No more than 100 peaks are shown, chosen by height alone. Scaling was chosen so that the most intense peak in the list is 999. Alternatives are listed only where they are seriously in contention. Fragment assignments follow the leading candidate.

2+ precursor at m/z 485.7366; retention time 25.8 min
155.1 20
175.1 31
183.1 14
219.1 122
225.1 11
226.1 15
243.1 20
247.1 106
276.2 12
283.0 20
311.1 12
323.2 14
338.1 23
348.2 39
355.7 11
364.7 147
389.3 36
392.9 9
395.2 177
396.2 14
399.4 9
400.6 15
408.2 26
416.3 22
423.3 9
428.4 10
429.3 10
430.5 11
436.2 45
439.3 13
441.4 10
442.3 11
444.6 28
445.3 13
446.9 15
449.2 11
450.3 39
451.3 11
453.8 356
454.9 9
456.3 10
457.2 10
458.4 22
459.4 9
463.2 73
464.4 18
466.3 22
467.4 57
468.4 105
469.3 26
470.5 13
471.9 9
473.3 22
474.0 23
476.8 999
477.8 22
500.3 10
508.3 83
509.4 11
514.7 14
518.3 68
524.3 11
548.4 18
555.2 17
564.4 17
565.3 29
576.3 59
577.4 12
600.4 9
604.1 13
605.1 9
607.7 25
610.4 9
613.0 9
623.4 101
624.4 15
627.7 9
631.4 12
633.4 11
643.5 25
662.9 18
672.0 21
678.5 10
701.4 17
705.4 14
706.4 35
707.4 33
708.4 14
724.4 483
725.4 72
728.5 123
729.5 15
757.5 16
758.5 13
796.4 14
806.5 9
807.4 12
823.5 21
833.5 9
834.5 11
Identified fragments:
175.1 → y1 +R
338.1 → y2 +Y
395.2 → y3 +G
508.3 → y4 +I
623.4 → y5 +D
724.4 → y6 +T
823.5 → y7 +V
247.1 → b2 +M[Oxidation]V
348.2 → b3 +T
463.2 → b4 +D
576.3 → b5 +I
706.4 → y6-H2O
219.1 → a2
476.8 → p-H2O++
396.2 → y3 M+1
509.4 → y4 M+1
577.4 → b5 M+1
624.4 → y5 M+1
725.4 → y6 M+1
Leading candidate: M[Oxidation]VTDIGYR [99%]
PTMs: oxidation on M1; Elemental formula: C41H67N11O14S; Error: -0.3 ppm; Bond coverage: 7 of 7; Order not shown by the fragments: none

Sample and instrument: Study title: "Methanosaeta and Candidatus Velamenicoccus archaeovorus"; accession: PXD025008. Differential ultracentrifugation (10 000 S and 100 S), protein extraction, SDS-PAGE with 10 slices per lane, in-gel trypsin digestion, C18 ZipTip cleanup, Easy-nLC II nano-HPLC with LTQ Orbitrap Velos MS/MS. The protease used was trypsin. Spectra from LTQ Orbitrap Velos, fragmentation method CID. Low-resolution MS/MS; allow 0.5 m/z on fragment masses.